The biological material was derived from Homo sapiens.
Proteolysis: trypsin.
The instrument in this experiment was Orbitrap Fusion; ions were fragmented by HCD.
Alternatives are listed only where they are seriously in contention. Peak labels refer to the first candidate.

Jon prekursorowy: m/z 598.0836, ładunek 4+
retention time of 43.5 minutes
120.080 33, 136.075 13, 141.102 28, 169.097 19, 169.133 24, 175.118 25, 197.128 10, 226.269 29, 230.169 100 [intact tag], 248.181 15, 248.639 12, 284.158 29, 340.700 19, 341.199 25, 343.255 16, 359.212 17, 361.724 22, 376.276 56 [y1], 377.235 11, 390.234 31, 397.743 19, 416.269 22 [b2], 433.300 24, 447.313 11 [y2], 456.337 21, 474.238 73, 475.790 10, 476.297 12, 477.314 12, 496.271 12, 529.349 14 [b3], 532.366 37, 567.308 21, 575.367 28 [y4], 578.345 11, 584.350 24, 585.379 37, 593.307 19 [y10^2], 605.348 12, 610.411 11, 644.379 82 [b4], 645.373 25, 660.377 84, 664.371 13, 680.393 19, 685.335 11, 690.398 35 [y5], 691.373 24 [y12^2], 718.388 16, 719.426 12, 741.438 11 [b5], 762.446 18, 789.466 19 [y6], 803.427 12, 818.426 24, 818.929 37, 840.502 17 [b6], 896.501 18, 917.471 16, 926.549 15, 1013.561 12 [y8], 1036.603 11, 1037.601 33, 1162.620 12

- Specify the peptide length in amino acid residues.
  It has 20 residues.

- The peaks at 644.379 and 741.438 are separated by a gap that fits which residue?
  The difference is 97.059, which corresponds to proline (P), residue mass 97.053.

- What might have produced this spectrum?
  [TMT6plex]-SVIDPVPAPVGDSHVDGAAK[TMT6plex] (99%)